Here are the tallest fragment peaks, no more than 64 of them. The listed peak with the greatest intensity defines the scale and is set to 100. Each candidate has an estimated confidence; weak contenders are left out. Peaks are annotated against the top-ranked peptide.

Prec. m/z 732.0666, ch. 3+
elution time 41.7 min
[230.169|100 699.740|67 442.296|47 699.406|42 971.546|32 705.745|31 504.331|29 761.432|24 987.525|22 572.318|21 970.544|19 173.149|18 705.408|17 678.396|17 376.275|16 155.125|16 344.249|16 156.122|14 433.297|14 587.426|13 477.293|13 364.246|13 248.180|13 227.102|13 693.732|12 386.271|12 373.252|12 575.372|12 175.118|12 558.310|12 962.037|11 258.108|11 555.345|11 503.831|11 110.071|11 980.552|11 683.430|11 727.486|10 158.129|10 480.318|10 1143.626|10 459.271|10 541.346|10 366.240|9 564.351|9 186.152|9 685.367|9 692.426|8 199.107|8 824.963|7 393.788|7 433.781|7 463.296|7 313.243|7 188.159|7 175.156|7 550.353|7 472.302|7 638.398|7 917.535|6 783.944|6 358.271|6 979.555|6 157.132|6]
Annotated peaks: [(230.169, "cleaved tag"), (258.108, "internal GEA"), (358.271, "a1"), (376.275, "y1"), (386.271, "b1"), (433.297, "y2"), (442.296, "b4-H3PO4++"), (504.331, "y3"), (555.345, "b6-H3PO4++"), (575.372, "y4"), (699.406, "precursor-H3PO4+++"), (699.740, "precursor-H3PO4+++ isotope"), (761.432, "y6"), (987.525, "y8")]
Sequence: [TMT6plex]-RK[TMT6plex]AS[Phospho]PEPEGEAAGK[TMT6plex]
Probability correct: 0.99
Theoretical neutral mass: 2193.1763 Da; Intensity explained: 42%; Cleavages seen: 7 of 13; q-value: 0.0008; Source protein: Interferon regulatory factor 2-binding protein 1 (IRF2BP1, Q8IU81); Protein positions: 381-394; Protein's organism: Homo sapiens; Measured neutral mass: 2193.178 Da

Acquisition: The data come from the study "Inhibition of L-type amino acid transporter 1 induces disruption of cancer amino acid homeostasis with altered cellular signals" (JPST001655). Taxon: Homo sapiens. The sample: material: biliary tract cancer cells; strain: KKU-100; time: 15 min; extract: Fe(III)-IMAC phosphopeptide enrichment. The digesting enzyme was trypsin. Acquired on Q Exactive.